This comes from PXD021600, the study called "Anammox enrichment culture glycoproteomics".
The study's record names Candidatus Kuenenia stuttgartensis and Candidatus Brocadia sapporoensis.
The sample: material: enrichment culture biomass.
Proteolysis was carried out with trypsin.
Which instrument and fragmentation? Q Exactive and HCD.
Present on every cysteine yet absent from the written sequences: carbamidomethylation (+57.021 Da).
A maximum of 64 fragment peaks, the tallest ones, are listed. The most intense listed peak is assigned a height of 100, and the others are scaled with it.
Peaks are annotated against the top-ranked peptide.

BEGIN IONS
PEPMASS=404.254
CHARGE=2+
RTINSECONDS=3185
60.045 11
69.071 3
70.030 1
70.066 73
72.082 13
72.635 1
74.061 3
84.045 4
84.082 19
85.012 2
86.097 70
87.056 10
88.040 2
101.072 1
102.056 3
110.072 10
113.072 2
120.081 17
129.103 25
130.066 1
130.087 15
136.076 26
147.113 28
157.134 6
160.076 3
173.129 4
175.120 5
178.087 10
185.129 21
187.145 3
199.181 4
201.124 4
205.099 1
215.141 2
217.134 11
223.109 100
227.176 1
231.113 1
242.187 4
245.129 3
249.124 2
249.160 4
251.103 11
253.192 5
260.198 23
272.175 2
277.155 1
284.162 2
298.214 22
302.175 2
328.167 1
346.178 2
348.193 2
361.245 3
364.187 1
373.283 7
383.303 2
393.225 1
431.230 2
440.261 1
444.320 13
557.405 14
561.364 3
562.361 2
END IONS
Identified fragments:
147.11 y1 +K
260.20 y2 +L
373.28 y3 +L
444.32 y4 +A
557.41 y5 +I
251.10 b2 +SY
364.19 b3 +I
129.10 y1-H2O
130.09 y1-NH3
242.19 y2-H2O
346.18 b3-H2O
60.05 a1
223.11 a2
157.13 internal-IA-CO
185.13 internal-IA
199.18 internal-LL-CO
227.18 internal-LL
249.16 internal-YI-CO
277.16 internal-YI
298.21 internal-IAL
348.19 internal-YIA
84.08 immonium K-NH3
86.10 immonium L/I
136.08 immonium Y
Rank 1: SYIALLK
Chance of being right: 0.98
PTMs: none
Molecular formula: C39H66N8O10
Theoretical neutral mass: 806.4902 Da
Bond coverage: 5 of 6
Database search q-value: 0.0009
Residues whose order the peaks leave open: S1-Y2